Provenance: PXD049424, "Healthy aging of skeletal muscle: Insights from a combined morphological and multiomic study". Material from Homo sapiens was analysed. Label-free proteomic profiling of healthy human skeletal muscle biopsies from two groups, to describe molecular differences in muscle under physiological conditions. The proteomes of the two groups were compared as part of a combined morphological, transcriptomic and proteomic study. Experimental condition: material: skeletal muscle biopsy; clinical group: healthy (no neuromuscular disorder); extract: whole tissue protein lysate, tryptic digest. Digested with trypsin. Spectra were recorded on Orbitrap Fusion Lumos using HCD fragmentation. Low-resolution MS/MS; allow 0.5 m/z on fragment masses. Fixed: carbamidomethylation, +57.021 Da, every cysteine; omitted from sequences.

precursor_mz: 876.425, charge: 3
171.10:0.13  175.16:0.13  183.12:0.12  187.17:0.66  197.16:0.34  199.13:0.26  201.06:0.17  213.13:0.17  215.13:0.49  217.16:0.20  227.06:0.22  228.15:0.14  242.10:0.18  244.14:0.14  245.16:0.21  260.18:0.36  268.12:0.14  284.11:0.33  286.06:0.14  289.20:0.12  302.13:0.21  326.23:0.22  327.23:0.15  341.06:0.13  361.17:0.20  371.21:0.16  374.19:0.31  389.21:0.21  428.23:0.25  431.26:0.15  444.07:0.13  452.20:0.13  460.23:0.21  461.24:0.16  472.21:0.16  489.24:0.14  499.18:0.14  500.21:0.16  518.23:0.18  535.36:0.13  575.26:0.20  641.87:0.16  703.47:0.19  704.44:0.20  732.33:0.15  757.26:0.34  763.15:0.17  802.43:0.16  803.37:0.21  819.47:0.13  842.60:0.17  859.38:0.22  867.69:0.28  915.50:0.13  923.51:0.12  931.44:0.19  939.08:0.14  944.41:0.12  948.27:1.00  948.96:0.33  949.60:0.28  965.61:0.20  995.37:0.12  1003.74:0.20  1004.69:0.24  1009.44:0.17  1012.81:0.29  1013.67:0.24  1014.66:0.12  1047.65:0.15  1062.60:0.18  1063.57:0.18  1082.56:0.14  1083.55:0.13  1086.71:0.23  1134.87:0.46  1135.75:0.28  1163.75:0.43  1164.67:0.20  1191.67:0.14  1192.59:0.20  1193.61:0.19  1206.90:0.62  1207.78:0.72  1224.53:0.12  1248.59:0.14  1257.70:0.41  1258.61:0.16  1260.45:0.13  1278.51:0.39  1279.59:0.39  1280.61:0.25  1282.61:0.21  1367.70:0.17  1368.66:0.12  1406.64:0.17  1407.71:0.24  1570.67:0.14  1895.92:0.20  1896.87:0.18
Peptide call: ITSGPFEPDLYKSEMEVQ[Deamidated]DAELK
Posterior probability: 0.40
Runners-up: ITSGPFEPDLYKSEMEVQDAELK selected as M+1, 0.10
The extra dalton could be deamidation or an isotope peak.
Neutral mass: 2626.253 Da
Peaks accounted for (best match): 948.27 is y16^2 | 187.17 is a2 | 1206.90 is y21^2 | 215.13 is b2 | 1134.87 is y19^2 | 1163.75 is y20^2 | 1257.70 is y22^2 | 260.18 is y2 | 757.26 is y19^3 | 197.16 is b2-18 | 284.11 is b3-18 | 428.23 is a5 | 1407.71 is y12 | 1086.71 is y18^2 | 803.37 is y7 | 389.21 is y3 | 302.13 is b3 | 460.23 is y4 | 1895.92 is y16 | 704.44 is y6 or y12^2 | 575.26 is y5 | 1192.59 is y10 | 1063.57 is y9 | 1896.87 is y16 M+1 | 242.10 is y2-18 | 842.60 is y14^2 | 371.21 is y3-18 | 732.33 is b7 | 1570.67 is y13 | 915.50 is y8-17 | 944.41 is b9